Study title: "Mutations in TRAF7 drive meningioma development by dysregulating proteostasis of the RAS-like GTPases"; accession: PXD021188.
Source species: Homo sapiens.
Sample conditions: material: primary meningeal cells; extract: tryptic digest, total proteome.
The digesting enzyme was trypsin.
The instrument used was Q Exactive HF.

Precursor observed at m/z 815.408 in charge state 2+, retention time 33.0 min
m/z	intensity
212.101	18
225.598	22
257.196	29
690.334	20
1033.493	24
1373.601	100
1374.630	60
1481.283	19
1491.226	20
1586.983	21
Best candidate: KKPNEDEVNQDSVK (low)
Measured neutral mass: 1628.801 Da
Fragment ions:
| m/z | ion |
|---|---|
| 1373.60 | y12 |
| 257.20 | b2 |
| 1033.49 | y9 |
| 690.33 | y6 |
| 212.10 | int PN |